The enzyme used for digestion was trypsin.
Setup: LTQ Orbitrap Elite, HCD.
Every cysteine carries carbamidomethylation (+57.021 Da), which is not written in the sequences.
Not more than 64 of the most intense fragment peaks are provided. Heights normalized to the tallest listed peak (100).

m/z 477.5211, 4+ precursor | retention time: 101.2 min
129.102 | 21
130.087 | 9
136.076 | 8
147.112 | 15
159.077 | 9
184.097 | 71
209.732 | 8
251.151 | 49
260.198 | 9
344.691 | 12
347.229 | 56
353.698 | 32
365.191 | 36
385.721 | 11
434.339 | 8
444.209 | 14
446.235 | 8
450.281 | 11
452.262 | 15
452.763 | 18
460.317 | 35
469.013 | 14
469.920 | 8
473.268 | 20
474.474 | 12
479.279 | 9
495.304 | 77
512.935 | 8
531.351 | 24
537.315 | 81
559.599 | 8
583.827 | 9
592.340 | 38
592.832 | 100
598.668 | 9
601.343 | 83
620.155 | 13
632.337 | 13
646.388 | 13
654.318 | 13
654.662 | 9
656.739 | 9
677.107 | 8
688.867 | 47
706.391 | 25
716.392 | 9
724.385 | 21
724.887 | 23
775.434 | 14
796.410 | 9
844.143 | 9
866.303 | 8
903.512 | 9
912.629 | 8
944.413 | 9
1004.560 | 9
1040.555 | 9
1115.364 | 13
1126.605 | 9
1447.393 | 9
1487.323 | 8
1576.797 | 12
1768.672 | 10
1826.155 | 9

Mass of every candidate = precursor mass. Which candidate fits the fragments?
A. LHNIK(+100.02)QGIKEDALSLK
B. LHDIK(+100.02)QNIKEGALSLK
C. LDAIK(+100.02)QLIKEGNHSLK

A, i.e. LHNIK(+100.02)QGIKEDALSLK. Matched b and y ions by option: 20 for A, 9 for B and 4 for C.

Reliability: 99%
Annotation: 147.112 (y1); 260.198 (y2); 347.229 (y3); 460.317 (y4); 531.351 (y5); 646.388 (y6); 775.434 (y7); 903.512 (y8); 452.262 (y8++); 537.315 (y10++); 601.343 (y11++); 598.668 (y15+++); 251.151 (b2); 365.191 (b3); 706.391 (b5); 353.698 (b5++); 446.235 (b7++); 1004.560 (b8); 688.867 (b11++); 724.385 (b12++); 129.102 (y1-H2O); 130.087 (y1-NH3); 592.340 (y11-H2O++); 592.832 (y11-NH3++); 344.691 (b5-H2O++); 473.268 (p-NH3++++); 444.209 (internal KEDA); 724.887 (b12++ isotope)